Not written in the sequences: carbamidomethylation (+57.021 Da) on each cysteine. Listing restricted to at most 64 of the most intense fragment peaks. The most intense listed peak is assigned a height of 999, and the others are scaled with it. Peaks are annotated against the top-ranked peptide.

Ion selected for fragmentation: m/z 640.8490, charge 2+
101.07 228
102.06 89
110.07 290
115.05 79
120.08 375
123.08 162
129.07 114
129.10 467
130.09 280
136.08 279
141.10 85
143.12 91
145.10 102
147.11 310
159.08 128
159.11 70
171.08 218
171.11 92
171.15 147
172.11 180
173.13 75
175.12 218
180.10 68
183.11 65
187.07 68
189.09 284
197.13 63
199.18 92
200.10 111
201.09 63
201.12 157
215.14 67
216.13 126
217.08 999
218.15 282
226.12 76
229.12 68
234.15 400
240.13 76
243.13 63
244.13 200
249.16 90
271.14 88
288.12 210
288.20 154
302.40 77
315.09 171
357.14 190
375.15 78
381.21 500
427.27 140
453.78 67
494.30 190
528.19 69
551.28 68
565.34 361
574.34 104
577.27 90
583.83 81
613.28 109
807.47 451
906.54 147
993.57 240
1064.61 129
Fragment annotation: 120.08 (imm(F)), 129.10 (y1-H2O), 130.09 (y1-NH3), 147.11 (y1), 159.08 (int AS), 187.07 (int DA), 189.09 (a2), 216.13 (y2-H2O), 217.08 (b2), 234.15 (y2), 288.12 (b3), 357.14 (b4-H2O), 375.15 (b4), 381.21 (y3), 427.27 (int K[GG]AI), 453.78 (y7++), 494.30 (y4), 565.34 (y5), 574.34 (int K[GG]AIF), 807.47 (y6), 906.54 (y7), 993.57 (y8), 1064.61 (y9)
Match: TDASVK[GG]AIFSK (confidence 0.99)
Mods: a diglycine remnant of ubiquitin on K6 | Precursor error: +4.9 ppm | Matched intensity: 56% | Bond coverage: 9 of 10 | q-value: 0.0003 | Protein's organism: Homo sapiens | Observed mass: 1279.683 Da | Residues the ladder does not order: T1-D2

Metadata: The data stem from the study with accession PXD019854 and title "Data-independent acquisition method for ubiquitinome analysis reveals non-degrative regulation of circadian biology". The material is from Homo sapiens. The sample: strain: U2OS; material: cells; treatment: MG132 (proteasome inhibitor); dose: 10 µM; time: 4 h; medium: DMEM with 10% fetal bovine serum; extract: diGly (K-ε-GG) antibody enrichment; fraction: pool P2. enzyme=trypsin. These are HCD spectra acquired on Q Exactive.